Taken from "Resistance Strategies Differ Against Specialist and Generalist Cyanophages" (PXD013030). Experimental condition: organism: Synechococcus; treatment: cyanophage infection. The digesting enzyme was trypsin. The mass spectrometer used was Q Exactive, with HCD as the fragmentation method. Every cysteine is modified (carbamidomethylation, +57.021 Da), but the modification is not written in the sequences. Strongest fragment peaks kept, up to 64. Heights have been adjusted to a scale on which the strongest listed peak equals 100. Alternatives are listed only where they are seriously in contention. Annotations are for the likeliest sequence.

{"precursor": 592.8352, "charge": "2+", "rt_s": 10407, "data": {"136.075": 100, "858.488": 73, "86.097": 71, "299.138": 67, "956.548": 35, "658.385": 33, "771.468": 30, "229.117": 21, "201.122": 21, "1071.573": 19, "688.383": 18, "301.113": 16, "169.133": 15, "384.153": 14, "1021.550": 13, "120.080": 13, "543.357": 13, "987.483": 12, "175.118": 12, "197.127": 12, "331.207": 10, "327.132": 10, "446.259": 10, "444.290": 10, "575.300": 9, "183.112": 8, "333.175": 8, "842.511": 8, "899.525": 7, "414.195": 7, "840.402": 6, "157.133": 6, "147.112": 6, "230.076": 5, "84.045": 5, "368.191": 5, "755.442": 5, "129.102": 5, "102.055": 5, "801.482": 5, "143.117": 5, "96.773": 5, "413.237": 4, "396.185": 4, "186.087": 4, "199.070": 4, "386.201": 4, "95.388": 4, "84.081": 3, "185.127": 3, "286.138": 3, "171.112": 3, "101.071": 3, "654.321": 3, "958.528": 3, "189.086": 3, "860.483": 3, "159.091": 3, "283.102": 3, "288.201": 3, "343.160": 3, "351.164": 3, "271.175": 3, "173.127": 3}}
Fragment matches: 175.118 = y1 +R, 331.207 = y3 +GV, 444.290 = y4 +L, 543.357 = y5 +V, 658.385 = y6 +D, 771.468 = y7 +L, 842.511 = y8 +A, 899.525 = y9 +G, 956.548 = y10 +G, 1071.573 = y11 +D, 229.117 = b2 +LD, 286.138 = b3 +G, 343.160 = b4 +G, 414.195 = b5 +A, 396.185 = b5-H2O, 201.122 = a2, 386.201 = a5, 186.087 = GGA internal, 230.076 = DGG internal, 301.113 = DGGA internal, 86.097 = immonium L/I
Suggested sequence: LDGGALDVLGVR
Confidence: 99%
Modifications: none
Elemental formula: C51H89N15O17
Monoisotopic mass: 1183.6561 Da
Precursor mass error: -0.2 ppm
Matched intensity: 40%
Cleavages seen: 10 of 11
Residues the ladder does not order: G10-V11